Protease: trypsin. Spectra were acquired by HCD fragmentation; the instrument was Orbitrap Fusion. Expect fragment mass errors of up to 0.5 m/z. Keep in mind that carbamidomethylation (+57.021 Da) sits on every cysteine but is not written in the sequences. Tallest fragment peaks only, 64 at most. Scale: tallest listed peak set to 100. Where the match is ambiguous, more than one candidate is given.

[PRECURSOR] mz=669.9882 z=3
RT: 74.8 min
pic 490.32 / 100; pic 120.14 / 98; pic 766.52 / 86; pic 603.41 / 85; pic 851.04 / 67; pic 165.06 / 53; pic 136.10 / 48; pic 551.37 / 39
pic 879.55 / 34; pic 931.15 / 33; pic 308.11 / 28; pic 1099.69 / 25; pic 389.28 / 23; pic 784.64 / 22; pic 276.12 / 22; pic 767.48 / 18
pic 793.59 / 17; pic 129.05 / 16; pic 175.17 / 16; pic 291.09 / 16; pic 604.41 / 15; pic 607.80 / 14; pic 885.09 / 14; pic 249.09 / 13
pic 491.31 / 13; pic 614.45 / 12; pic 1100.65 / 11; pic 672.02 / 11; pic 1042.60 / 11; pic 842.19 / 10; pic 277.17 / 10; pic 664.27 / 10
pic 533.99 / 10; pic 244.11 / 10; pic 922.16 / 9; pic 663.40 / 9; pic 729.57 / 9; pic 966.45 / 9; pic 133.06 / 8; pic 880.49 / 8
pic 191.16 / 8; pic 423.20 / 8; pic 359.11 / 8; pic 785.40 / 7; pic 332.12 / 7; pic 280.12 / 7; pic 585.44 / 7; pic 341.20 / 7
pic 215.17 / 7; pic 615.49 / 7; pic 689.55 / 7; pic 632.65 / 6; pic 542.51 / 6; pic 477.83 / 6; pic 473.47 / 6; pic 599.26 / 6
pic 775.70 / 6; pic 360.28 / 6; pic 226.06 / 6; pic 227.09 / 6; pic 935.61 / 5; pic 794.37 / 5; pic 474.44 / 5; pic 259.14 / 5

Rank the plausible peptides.
FCDQDDKGYLYLTLTR
Probability: 0.99

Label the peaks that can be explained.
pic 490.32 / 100 y4; pic 120.14 / 98 imm. F; pic 766.52 / 86 y6; pic 603.41 / 85 y5; pic 851.04 / 67 y14^2; pic 165.06 / 53 none; pic 136.10 / 48 imm. Y; pic 551.37 / 39 b4
pic 879.55 / 34 y7; pic 931.15 / 33 y15^2; pic 308.11 / 28 b2; pic 1099.69 / 25 y9; pic 389.28 / 23 y3; pic 784.64 / 22 y13-H2O^2; pic 276.12 / 22 y2; pic 767.48 / 18 y6 isotope
pic 793.59 / 17 y13^2; pic 129.05 / 16 none; pic 175.17 / 16 y1; pic 291.09 / 16 none; pic 604.41 / 15 y5 isotope; pic 607.80 / 14 none; pic 885.09 / 14 none; pic 249.09 / 13 none
pic 491.31 / 13 y4 isotope; pic 614.45 / 12 y10^2; pic 1100.65 / 11 y9 isotope; pic 672.02 / 11 y11^2; pic 1042.60 / 11 y8; pic 842.19 / 10 y14-H2O^2; pic 277.17 / 10 none; pic 664.27 / 10 precursor-H2O^3
pic 533.99 / 10 none; pic 244.11 / 10 none; pic 922.16 / 9 y15-H2O^2; pic 663.40 / 9 none; pic 729.57 / 9 y12^2; pic 966.45 / 9 b8; pic 133.06 / 8 none; pic 880.49 / 8 y7 isotope
pic 191.16 / 8 none; pic 423.20 / 8 b3; pic 359.11 / 8 none; pic 785.40 / 7 none; pic 332.12 / 7 none; pic 280.12 / 7 a2; pic 585.44 / 7 y5-H2O; pic 341.20 / 7 none
pic 215.17 / 7 none; pic 615.49 / 7 none; pic 689.55 / 7 none; pic 632.65 / 6 none; pic 542.51 / 6 none; pic 477.83 / 6 none; pic 473.47 / 6 none; pic 599.26 / 6 none
pic 775.70 / 6 none; pic 360.28 / 6 none; pic 226.06 / 6 none; pic 227.09 / 6 none; pic 935.61 / 5 none; pic 794.37 / 5 none; pic 474.44 / 5 none; pic 259.14 / 5 y2-NH3

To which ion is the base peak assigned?
The peak at m/z 490.32 is assigned to y4, which represents the last 4 residues (TLTR), charge 1+.